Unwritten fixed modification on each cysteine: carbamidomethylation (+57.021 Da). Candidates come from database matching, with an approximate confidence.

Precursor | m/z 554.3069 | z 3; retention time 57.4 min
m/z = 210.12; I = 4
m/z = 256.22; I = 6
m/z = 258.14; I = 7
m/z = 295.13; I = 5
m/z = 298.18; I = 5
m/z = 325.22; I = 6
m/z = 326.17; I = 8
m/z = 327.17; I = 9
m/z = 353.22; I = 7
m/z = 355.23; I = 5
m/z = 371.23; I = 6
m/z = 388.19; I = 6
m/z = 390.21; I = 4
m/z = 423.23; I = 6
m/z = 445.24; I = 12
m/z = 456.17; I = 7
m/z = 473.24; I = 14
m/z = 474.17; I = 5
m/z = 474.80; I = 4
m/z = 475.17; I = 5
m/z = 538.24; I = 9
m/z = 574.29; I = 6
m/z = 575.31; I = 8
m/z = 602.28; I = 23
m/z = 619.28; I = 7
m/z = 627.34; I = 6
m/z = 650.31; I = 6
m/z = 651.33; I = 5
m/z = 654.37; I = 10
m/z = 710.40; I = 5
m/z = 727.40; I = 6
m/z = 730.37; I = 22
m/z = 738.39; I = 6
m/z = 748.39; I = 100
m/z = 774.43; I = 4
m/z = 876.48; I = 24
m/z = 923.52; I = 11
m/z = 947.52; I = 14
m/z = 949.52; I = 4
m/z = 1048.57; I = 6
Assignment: LEGVITTAKPLDFEK
Est. probability: 99%
Chemical formula: C76H125N17O24 | Bond coverage: 8 of 14 | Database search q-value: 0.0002 | Measured neutral mass: 1659.899 Da | Order not fixed by the main ion series: E2-I5, L11-D12, F13-K15
Identified fragments:
m/z = 210.12; I = 4; id = ?
m/z = 256.22; I = 6; id = ?
m/z = 258.14; I = 7; id = y2-H2O
m/z = 295.13; I = 5; id = ?
m/z = 298.18; I = 5; id = ?
m/z = 325.22; I = 6; id = ?
m/z = 326.17; I = 8; id = y5^2+
m/z = 327.17; I = 9; id = ?
m/z = 353.22; I = 7; id = ?
m/z = 355.23; I = 5; id = ?
m/z = 371.23; I = 6; id = int GVIT
m/z = 388.19; I = 6; id = ?
m/z = 390.21; I = 4; id = ?
m/z = 423.23; I = 6; id = y3
m/z = 445.24; I = 12; id = ?
m/z = 456.17; I = 7; id = ?
m/z = 473.24; I = 14; id = int PLDF
m/z = 474.17; I = 5; id = ?
m/z = 474.80; I = 4; id = ?
m/z = 475.17; I = 5; id = ?
m/z = 538.24; I = 9; id = ?
m/z = 574.29; I = 6; id = ?
m/z = 575.31; I = 8; id = y10^2+
m/z = 602.28; I = 23; id = int PLDFE
m/z = 619.28; I = 7; id = ?
m/z = 627.34; I = 6; id = ?
m/z = 650.31; I = 6; id = ?
m/z = 651.33; I = 5; id = y5
m/z = 654.37; I = 10; id = ?
m/z = 710.40; I = 5; id = ?
m/z = 727.40; I = 6; id = ?
m/z = 730.37; I = 22; id = y6-H2O
m/z = 738.39; I = 6; id = ?
m/z = 748.39; I = 100; id = y6
m/z = 774.43; I = 4; id = y14^2+
m/z = 876.48; I = 24; id = y7
m/z = 923.52; I = 11; id = ?
m/z = 947.52; I = 14; id = y8
m/z = 949.52; I = 4; id = ?
m/z = 1048.57; I = 6; id = y9

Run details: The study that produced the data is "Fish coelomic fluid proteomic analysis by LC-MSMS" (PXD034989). The digest was prepared with trypsin. Instrument for these spectra: timsTOF Pro.